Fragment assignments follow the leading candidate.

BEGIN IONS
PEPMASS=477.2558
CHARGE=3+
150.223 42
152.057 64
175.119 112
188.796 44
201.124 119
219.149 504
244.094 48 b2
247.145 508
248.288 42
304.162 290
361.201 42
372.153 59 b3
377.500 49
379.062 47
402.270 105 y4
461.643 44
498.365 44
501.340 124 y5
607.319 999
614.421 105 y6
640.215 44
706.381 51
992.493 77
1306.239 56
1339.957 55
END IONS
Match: NEQSEEVIVAAIK
Posterior probability: 0.90
Alternative assignments: none in contention
Elemental formula: C61H104N16O23
Calculated monoisotopic mass: 1428.7460 Da
Precursor mass error: -0.3 ppm
Taxon: Caenorhabditis elegans
Measured neutral mass: 1428.746 Da
Order taken from the database: N1-E2, S4-V7, A10-K13

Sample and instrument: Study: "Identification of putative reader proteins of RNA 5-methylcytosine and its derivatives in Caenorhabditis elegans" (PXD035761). Derived from Caenorhabditis elegans. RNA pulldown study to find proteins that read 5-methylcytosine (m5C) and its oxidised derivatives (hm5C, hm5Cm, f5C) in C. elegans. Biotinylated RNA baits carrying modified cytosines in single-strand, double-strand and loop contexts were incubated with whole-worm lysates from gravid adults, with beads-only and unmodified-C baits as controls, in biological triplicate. Recorded for this sample: material: whole worm lysate, RNA bait pulldown; time: gravid adult; medium: NGM plates with E. coli HB101. Peptides were produced with trypsin as the protease. Instrument: Q Exactive. Peaks come from MaxQuant's processed lists, in which most multiply charged fragments are given as 1+.